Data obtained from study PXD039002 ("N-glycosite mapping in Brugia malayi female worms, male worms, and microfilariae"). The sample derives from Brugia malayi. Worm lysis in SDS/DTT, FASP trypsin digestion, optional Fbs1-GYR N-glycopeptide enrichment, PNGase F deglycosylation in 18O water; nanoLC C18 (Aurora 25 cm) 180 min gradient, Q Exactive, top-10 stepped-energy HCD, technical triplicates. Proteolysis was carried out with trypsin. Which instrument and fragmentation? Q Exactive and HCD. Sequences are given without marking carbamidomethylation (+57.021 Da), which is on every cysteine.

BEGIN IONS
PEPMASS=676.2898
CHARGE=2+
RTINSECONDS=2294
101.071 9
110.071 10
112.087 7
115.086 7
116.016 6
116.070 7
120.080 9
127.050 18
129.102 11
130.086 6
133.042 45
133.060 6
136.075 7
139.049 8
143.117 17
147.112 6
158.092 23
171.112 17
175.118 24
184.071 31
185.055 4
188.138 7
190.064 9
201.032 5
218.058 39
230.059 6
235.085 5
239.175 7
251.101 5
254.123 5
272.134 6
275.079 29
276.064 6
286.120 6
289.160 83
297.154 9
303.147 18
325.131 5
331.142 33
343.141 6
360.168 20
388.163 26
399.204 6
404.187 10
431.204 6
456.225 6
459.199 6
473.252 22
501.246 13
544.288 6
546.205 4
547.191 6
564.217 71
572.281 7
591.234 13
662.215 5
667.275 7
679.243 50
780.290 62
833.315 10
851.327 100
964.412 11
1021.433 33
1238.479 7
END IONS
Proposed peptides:
* IGCGIATN(deam)CDGGR (confidence 99%)
PTMs: deamidation on N8 | Elemental formula: C51H86N18O21S2 | Observed mass: 1350.565 Da | Residues whose order the peaks leave open: none
Annotated peaks: 112.087 immonium R-NH3 | 133.042 immonium C(cam) | 143.117 a2 | 158.092 y1-NH3 | 171.112 b2 | 175.118 y1 | 190.064 internal-GC-CO | 218.058 internal-GC | 272.134 y3-NH3 | 275.079 internal-GCG | 276.064 internal-N(deam)C | 289.160 y3 | 303.147 a3 | 331.142 b3 | 360.168 a4 | 388.163 b4 | 404.187 y4 | 473.252 a5 | 501.246 b5 | 544.288 a6 | 546.205 y5-H2O | 547.191 y5-NH3 | 564.217 y5 | 572.281 b6 | 591.234 y11++ | 662.215 y6-NH3 | 667.275 prec-H2O++ | 679.243 y6 | 780.290 y7 | 833.315 y8-H2O | 851.327 y8 | 964.412 y9 | 1021.433 y10 | 1238.479 y12